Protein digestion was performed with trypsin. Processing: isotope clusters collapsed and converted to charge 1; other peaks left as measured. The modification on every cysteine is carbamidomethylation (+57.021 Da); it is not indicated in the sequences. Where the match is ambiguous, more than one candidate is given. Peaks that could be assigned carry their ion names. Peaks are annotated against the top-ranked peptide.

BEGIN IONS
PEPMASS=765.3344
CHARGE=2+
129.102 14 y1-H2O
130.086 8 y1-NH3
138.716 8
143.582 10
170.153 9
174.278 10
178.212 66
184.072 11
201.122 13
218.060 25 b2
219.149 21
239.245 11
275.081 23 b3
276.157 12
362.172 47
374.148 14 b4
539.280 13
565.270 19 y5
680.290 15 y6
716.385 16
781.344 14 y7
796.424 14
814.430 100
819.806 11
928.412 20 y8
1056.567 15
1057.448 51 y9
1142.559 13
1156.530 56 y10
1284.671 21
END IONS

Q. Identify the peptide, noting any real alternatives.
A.
  GCGVVEFTN[Deamidated]SEAMK (confidence 0.98)

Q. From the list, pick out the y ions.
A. y5, y6, y7, y8, y9 and y10.

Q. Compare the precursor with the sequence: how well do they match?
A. m/z calculated: 765.3342. Resulting error: +0.3 ppm.

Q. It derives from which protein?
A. Myelin expression factor 2 isoform X1 (LOC113503358, A0A7E5WK18, Trichoplusia ni), residues 107 to 120.

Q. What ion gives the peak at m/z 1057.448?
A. m/z 1057.448, ion y9, the last 9 residues (EFTNSEAMK), charge 1+.